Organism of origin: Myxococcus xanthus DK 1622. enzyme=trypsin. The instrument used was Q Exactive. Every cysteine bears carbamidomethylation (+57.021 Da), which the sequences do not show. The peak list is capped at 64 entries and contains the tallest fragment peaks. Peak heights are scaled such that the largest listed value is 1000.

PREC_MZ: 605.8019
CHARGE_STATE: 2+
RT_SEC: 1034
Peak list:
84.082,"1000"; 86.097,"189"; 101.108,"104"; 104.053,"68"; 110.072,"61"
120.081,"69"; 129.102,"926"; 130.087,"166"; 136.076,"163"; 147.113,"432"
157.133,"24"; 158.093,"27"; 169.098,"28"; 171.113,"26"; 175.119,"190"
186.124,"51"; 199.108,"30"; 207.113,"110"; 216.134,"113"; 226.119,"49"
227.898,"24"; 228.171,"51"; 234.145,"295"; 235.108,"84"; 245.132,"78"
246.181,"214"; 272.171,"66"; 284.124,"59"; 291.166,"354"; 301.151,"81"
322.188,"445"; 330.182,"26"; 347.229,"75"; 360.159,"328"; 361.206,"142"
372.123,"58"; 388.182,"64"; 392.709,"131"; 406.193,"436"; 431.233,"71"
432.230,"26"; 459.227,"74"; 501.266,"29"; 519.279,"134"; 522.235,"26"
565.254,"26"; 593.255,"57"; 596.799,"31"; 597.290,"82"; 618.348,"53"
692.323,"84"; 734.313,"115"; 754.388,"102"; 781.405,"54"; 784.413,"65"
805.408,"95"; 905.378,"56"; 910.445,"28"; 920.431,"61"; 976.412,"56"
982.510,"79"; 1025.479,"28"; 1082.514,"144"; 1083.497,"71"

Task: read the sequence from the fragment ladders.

Precursor m/z 605.8019, charge 2+, neutral mass 1209.589 Da.

y ladder from the C-terminus, baseline water + proton = 19.018:
y1 147.113: +128.095 = K
y2 234.145: +87.032 = S
y3 291.166: +57.021 = G
y4 406.193: +115.027 = maybe D
y5 519.279: +113.086 = L/I
y6 618.348: +99.069 = V
y7 781.405: +163.057 = Y
y8 910.445: +129.040 = E
y9 1025.479: +115.034 = D
Step from the final y ion to the whole peptide (MH+): 185.12 = a gap consistent with G + K

From the N-terminus, the b series, with one proton (1.007) as its origin:
b2 186.124: +185.117 = a gap consistent with G + K
b3 301.151: +115.027 = D
b5 593.255: +292.104 = a gap consistent with E + Y
b6 692.323: +99.068 = V
b7 805.408: +113.085 = L/I
b8 920.431: +115.023 = maybe D
MH+ less water exceeds the last b ion by 272.15, corresponding to an unassigned stretch

Reading, N- to C-terminus: [185.117]DEYVL[115.023]GSK (unresolved stretches are given as masses). Leu and Ile weigh the same, so both are written L.

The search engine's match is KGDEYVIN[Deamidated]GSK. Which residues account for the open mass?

- KG: calculated 185.116, observed 185.117
- N[Deamidated]: calculated 115.027, observed 115.023
The peptide's calculated mass is 1209.588 Da.

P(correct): 0.99
Assigned peaks:
147.113 y1
234.145 y2
291.166 y3
406.193 y4
519.279 y5
618.348 y6
781.405 y7
910.445 y8
1025.479 y9
186.124 b2
301.151 b3
593.255 b5
692.323 b6
805.408 b7
920.431 b8
129.102 y1-18
130.087 y1-17
216.134 y2-18
388.182 y4-18
501.266 y5-18
169.098 b2-17
284.124 b3-17
101.108 a1
596.799 prec-18^2+
597.290 prec-17^2+
84.082 imm K-17
86.097 imm L/I
136.076 imm Y